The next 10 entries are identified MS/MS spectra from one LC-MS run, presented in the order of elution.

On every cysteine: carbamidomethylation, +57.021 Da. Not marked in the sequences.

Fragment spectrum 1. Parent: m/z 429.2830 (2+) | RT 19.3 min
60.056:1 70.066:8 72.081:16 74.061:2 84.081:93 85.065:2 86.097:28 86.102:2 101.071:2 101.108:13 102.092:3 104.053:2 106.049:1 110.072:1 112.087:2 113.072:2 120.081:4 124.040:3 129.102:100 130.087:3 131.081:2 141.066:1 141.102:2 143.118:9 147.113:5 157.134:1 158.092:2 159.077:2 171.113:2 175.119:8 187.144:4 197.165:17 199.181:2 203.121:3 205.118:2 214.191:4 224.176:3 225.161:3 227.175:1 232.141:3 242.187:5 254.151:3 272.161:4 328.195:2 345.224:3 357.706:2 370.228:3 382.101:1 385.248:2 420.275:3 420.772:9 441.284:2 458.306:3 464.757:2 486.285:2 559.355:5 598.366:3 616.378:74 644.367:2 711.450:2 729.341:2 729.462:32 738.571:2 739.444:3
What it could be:
- KIGTLLGR (prob. 99%)
Mods: none; Mass error: +2.3 ppm; Share of listed intensity explained: 58%; Neutral mass: 856.551 Da
Fragment assignments: 74.061 -> imm. T, 84.081 -> imm. K-NH3, 86.097 -> imm. L/I, 101.108 -> a1, 112.087 -> imm. R-NH3, 158.092 -> y1-NH3, 175.119 -> y1, 214.191 -> a2, 224.176 -> b2-H2O, 225.161 -> b2-NH3, 232.141 -> y2, 242.187 -> b2, 254.151 -> internal-IGT-H2O, 272.161 -> internal-IGT, 328.195 -> y3-NH3, 345.224 -> y3, 385.248 -> internal-IGTL, 420.275 -> parent-H2O 2+, 420.772 -> parent-NH3 2+, 441.284 -> y4-NH3, 458.306 -> y4, 559.355 -> y5, 598.366 -> y6-H2O, 616.378 -> y6, 711.450 -> y7-H2O, 729.462 -> y7

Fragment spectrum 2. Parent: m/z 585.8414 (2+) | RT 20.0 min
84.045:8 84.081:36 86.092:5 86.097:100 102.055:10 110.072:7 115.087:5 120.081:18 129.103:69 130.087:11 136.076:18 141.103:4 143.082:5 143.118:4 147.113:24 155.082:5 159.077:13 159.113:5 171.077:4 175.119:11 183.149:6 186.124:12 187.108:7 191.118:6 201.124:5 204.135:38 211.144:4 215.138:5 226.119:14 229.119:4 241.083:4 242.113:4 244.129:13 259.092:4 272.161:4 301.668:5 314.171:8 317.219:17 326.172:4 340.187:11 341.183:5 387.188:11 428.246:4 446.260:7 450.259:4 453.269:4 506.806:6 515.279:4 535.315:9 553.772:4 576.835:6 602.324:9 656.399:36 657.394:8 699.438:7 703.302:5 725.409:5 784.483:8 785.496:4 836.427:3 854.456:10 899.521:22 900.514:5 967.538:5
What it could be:
- TGIDKPIEIGK (prob. 99%)
Mods: none; Mass error: +2.3 ppm; Share of listed intensity explained: 74%; Neutral mass: 1169.668 Da
Fragment assignments: 84.045 -> imm. E-H2O, 84.081 -> imm. K-NH3, 86.097 -> imm. L/I, 102.055 -> imm. E, 129.103 -> y1-H2O, 130.087 -> y1-NH3, 147.113 -> y1, 159.077 -> b2, 183.149 -> internal-PI-CO, 186.124 -> y2-H2O, 187.108 -> y2-NH3, 201.124 -> internal-ID-CO, 204.135 -> y2, 211.144 -> internal-PI, 229.119 -> internal-ID, 244.129 -> internal-DK, 272.161 -> b3, 317.219 -> y3, 340.187 -> internal-PIE, 341.183 -> internal-DKP, 387.188 -> b4, 428.246 -> y4-H2O, 446.260 -> y4, 450.259 -> y8 2+, 453.269 -> internal-PIEI, 506.806 -> y9 2+, 515.279 -> b5, 535.315 -> y10 2+, 576.835 -> parent-H2O 2+, 656.399 -> y6, 725.409 -> b7, 784.483 -> y7, 854.456 -> b8, 899.521 -> y8, 967.538 -> b9

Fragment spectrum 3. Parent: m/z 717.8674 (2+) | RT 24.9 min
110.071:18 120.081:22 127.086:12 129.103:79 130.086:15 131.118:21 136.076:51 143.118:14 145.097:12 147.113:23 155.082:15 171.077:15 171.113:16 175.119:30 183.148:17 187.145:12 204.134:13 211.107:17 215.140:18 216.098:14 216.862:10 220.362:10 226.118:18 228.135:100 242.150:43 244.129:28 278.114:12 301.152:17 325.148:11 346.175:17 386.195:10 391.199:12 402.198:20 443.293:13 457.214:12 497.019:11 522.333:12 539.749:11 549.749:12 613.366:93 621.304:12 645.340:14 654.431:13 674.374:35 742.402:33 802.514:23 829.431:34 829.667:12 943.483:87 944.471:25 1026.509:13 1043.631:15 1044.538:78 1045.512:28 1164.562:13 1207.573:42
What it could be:
- LNYTNSEPEVIR (prob. 99%)
Mods: none; Mass error: +3.6 ppm; Share of listed intensity explained: 45%; Neutral mass: 1433.720 Da
Fragment assignments: 136.076 -> imm. Y, 175.119 -> y1, 211.107 -> b2-NH3, 216.098 -> internal-TN, 228.135 -> b2, 278.114 -> internal-NY, 391.199 -> b3, 613.366 -> y5, 742.402 -> y6, 829.431 -> y7, 943.483 -> y8, 1026.509 -> y9-H2O, 1044.538 -> y9, 1207.573 -> y10

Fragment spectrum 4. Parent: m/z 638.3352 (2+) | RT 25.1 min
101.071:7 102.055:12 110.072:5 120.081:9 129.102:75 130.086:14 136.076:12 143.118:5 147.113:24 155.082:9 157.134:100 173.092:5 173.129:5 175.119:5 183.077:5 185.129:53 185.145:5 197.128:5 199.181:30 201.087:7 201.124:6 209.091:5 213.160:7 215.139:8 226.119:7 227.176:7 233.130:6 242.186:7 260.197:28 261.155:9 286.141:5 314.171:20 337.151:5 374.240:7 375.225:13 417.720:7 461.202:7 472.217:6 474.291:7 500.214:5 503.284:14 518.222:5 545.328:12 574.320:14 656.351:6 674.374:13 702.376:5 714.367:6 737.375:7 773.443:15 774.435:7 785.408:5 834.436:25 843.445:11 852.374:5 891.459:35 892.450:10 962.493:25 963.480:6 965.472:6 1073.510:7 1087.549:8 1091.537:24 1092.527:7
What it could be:
- AIEAGPYAELNK (prob. 99%)
Mods: none; Mass error: +4.1 ppm; Share of listed intensity explained: 61%; Neutral mass: 1274.656 Da
Fragment assignments: 102.055 -> imm. E, 129.102 -> y1-H2O, 130.086 -> y1-NH3, 136.076 -> imm. Y, 147.113 -> y1, 155.082 -> internal-GP, 157.134 -> a2, 173.092 -> internal-EA-CO, 183.077 -> internal-EA-H2O, 185.129 -> b2, 201.087 -> internal-EA, 226.119 -> internal-AGP, 261.155 -> y2, 314.171 -> b3, 374.240 -> y3, 417.720 -> y7 2+, 461.202 -> internal-PYAE, 503.284 -> y4, 574.320 -> y5, 737.375 -> y6, 834.436 -> y7, 891.459 -> y8, 962.493 -> y9, 1091.537 -> y10
Another precursor seems to contribute: LLKENKVDAQVEAVDLK, 3+, precursor 638.03. Ions: 227.176 -> b2, 260.197 -> y2, 375.225 -> y3, 474.291 -> y4, 545.328 -> y5, 674.374 -> y6, 773.443 -> y7

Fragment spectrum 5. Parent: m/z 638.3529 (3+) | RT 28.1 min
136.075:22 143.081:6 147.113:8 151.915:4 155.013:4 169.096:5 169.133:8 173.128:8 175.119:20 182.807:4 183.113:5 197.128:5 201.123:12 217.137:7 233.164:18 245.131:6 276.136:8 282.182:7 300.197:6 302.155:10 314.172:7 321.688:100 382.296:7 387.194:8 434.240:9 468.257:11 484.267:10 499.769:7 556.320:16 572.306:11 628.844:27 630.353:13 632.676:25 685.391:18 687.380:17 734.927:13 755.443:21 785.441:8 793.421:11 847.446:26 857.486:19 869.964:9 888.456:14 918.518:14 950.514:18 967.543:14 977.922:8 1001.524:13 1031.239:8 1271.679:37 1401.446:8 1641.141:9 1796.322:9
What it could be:
- RIGGATYQVPIDVRPDR (prob. 90%)
Mods: none; Mass error: +4.7 ppm; Share of listed intensity explained: 46%; Neutral mass: 1912.037 Da
Fragment assignments: 136.075 -> imm. Y, 169.133 -> internal-VP-CO, 175.119 -> y1, 197.128 -> internal-VP, 321.688 -> y5 2+, 387.194 -> y3, 468.257 -> internal-DVRP, 484.267 -> y8 2+, 556.320 -> b6, 632.676 -> parent-NH3 3+, 847.446 -> b8, 869.964 -> b16 2+, 950.514 -> y8-NH3, 967.543 -> y8, 1271.679 -> b12

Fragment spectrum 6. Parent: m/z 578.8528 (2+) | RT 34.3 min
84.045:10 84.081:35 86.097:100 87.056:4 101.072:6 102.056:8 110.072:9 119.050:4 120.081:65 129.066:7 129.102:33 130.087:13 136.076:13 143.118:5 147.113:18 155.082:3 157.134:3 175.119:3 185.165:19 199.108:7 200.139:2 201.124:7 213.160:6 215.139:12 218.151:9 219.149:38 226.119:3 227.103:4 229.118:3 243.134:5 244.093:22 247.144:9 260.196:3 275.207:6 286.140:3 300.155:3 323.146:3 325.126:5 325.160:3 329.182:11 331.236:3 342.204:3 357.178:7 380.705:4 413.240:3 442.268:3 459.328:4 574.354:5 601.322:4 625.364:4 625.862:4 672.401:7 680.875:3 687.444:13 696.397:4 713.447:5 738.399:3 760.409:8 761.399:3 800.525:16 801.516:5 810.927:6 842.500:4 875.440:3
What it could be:
- AGDILLDAIKK (prob. 99%)
Mods: none; Mass error: +4.1 ppm; Share of listed intensity explained: 48%; Neutral mass: 1155.691 Da
Fragment assignments: 84.081 -> imm. K-NH3, 86.097 -> imm. L/I, 101.072 -> a2, 129.066 -> b2, 129.102 -> y1-H2O, 130.087 -> y1-NH3, 147.113 -> y1, 244.093 -> b3, 275.207 -> y2, 286.140 -> internal-GDI, 300.155 -> internal-LDA, 329.182 -> a4, 342.204 -> internal-DIL, 357.178 -> b4, 413.240 -> internal-LLDA, 459.328 -> y4, 574.354 -> y5, 687.444 -> y6, 800.525 -> y7

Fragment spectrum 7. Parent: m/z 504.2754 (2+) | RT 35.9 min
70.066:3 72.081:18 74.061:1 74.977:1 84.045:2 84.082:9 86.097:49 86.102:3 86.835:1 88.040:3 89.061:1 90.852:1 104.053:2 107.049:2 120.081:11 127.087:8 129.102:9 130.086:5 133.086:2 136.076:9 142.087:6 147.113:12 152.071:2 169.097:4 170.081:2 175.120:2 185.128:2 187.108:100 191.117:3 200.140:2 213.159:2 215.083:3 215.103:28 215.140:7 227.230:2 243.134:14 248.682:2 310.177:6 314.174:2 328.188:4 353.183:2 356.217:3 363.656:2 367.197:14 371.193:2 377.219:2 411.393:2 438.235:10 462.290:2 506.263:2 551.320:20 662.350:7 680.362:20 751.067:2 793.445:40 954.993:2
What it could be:
- DVLELAGYK (prob. 99%)
Mods: none; Mass error: +2.7 ppm; Share of listed intensity explained: 83%; Neutral mass: 1006.536 Da
Fragment assignments: 72.081 -> imm. V, 84.045 -> imm. E-H2O, 84.082 -> imm. K-NH3, 86.097 -> imm. L/I, 88.040 -> a1, 129.102 -> y1-H2O, 130.086 -> y1-NH3, 136.076 -> imm. Y, 147.113 -> y1, 185.128 -> internal-LA, 187.108 -> a2, 213.159 -> internal-VL, 215.103 -> b2, 215.140 -> internal-LE-CO, 243.134 -> internal-LE, 310.177 -> y2, 314.174 -> internal-ELA, 328.188 -> b3, 356.217 -> internal-LEL, 367.197 -> y3, 371.193 -> internal-ELAG, 438.235 -> y4, 551.320 -> y5, 662.350 -> y6-H2O, 680.362 -> y6, 793.445 -> y7

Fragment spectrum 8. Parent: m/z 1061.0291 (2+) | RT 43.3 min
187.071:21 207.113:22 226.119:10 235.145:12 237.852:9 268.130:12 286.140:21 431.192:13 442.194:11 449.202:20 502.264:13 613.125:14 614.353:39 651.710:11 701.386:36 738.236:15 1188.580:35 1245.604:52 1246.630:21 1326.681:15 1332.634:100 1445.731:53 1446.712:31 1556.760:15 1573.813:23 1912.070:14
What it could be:
- EGVYVQLSGPNFESPQEIK (prob. 99%)
Mods: none; Mass error: +0.5 ppm; Share of listed intensity explained: 72%; Neutral mass: 2120.044 Da
Fragment assignments: 187.071 -> b2, 226.119 -> internal-PQ, 268.130 -> b3-H2O, 286.140 -> b3, 431.192 -> b4-H2O, 442.194 -> internal-ESPQ, 449.202 -> b4, 614.353 -> y5, 701.386 -> y6, 1188.580 -> y10, 1245.604 -> y11, 1332.634 -> y12, 1445.731 -> y13, 1556.760 -> y14-NH3, 1573.813 -> y14

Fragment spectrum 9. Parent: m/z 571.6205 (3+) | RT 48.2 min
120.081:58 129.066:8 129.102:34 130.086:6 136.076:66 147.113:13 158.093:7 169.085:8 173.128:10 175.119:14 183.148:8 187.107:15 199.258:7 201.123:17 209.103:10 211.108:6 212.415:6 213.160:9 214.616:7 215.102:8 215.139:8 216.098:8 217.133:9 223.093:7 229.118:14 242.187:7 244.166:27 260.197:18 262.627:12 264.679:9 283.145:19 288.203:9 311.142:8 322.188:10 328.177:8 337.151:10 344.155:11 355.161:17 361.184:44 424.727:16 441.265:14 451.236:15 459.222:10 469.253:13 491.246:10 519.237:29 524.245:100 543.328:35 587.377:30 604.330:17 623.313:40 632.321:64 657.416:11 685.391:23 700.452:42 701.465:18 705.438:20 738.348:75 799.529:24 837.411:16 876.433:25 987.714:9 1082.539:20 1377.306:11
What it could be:
- YFAHIPFVDVYGER (prob. 99%)
Mods: none; Mass error: +2.2 ppm; Share of listed intensity explained: 52%; Neutral mass: 1711.840 Da
Fragment assignments: 120.081 -> imm. F, 136.076 -> imm. Y, 158.093 -> y1-NH3, 175.119 -> y1, 187.107 -> internal-VD-CO, 209.103 -> internal-AH, 215.102 -> internal-VD, 262.627 -> y4 2+, 283.145 -> a2, 311.142 -> b2, 322.188 -> internal-AHI, 344.155 -> y3-NH3, 361.184 -> y3, 459.222 -> internal-PFVD, 469.253 -> internal-FAHI, 519.237 -> b4, 524.245 -> y4, 623.313 -> y5, 632.321 -> b5, 738.348 -> y6, 837.411 -> y7, 876.433 -> b7

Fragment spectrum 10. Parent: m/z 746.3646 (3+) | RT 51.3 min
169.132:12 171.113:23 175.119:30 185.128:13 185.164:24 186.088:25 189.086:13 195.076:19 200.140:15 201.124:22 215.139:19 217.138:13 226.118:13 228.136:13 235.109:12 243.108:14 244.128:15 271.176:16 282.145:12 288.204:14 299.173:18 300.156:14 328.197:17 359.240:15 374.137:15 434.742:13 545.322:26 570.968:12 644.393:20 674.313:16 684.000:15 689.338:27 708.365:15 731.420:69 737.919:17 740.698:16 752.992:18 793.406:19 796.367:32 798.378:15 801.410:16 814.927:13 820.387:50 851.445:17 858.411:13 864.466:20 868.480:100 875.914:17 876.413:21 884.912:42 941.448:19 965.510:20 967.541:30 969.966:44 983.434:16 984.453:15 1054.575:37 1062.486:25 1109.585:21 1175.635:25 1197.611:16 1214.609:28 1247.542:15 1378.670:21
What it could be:
- IGQGIEFDYCSVHSVWALR (prob. 99%)
Mods: only the fixed ones; Mass error: -0.7 ppm; Share of listed intensity explained: 57%; Neutral mass: 2236.072 Da
Fragment assignments: 171.113 -> b2, 175.119 -> y1, 185.128 -> internal-AL, 186.088 -> internal-GQ, 243.108 -> internal-GQG, 271.176 -> a3, 282.145 -> b3-NH3, 288.204 -> y2, 299.173 -> b3, 300.156 -> internal-GIE, 359.240 -> y3, 434.742 -> y7 2+, 545.322 -> y4, 644.393 -> y5, 689.338 -> y11 2+, 731.420 -> y6, 740.698 -> parent-NH3 3+, 820.387 -> y13 2+, 851.445 -> y7-NH3, 868.480 -> y7, 875.914 -> y14-H2O 2+, 876.413 -> y14-NH3 2+, 884.912 -> y14 2+, 941.448 -> y15 2+, 967.541 -> y8, 969.966 -> y16 2+, 1054.575 -> y9, 1062.486 -> y18 2+, 1214.609 -> y10

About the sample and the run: Species listed for the study: Anaerostipes caccae and Pseudoramibacter alactolyticus. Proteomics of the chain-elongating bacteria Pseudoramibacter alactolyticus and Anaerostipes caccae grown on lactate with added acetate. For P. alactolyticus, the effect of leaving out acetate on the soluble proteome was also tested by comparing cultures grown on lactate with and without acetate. Digest: trypsin. Instrument: Q Exactive, HCD.